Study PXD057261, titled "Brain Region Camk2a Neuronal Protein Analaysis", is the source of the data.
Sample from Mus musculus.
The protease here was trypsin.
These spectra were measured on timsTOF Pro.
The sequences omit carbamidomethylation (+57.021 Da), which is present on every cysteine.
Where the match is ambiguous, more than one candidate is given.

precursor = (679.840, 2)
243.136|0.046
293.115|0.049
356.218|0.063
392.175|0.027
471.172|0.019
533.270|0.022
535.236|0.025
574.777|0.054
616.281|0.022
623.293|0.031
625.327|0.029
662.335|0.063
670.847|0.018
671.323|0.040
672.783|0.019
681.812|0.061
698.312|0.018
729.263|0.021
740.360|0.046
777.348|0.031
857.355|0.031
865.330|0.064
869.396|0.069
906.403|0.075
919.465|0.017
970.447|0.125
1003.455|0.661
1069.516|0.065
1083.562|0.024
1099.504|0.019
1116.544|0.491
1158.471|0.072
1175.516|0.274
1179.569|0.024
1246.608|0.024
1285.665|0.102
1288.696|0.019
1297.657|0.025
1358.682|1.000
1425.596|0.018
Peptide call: LELPEDEEEKK, probability 99%
Mods: none
Formula: C58H95N13O24
Monoisotopic mass: 1357.6613 Da
Share of listed intensity explained: 39%
Cleavages seen: 5 of 10
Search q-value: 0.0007
Peak annotations:
243.136|0.046 <b2>
293.115|0.049 <n/a>
356.218|0.063 <b3>
392.175|0.027 <n/a>
471.172|0.019 <int(PEDE)>
533.270|0.022 <n/a>
535.236|0.025 <n/a>
574.777|0.054 <n/a>
616.281|0.022 <n/a>
623.293|0.031 <y10++>
625.327|0.029 <n/a>
662.335|0.063 <y5>
670.847|0.018 <n/a>
671.323|0.040 <p-NH3++>
672.783|0.019 <n/a>
681.812|0.061 <n/a>
698.312|0.018 <n/a>
729.263|0.021 <n/a>
740.360|0.046 <n/a>
777.348|0.031 <n/a>
857.355|0.031 <n/a>
865.330|0.064 <n/a>
869.396|0.069 <n/a>
906.403|0.075 <y7>
919.465|0.017 <n/a>
970.447|0.125 <n/a>
1003.455|0.661 <y8>
1069.516|0.065 <n/a>
1083.562|0.024 <n/a>
1099.504|0.019 <y9-NH3>
1116.544|0.491 <y9>
1158.471|0.072 <n/a>
1175.516|0.274 <n/a>
1179.569|0.024 <n/a>
1246.608|0.024 <n/a>
1285.665|0.102 <n/a>
1288.696|0.019 <n/a>
1297.657|0.025 <n/a>
1358.682|1.000 <n/a>
1425.596|0.018 <n/a>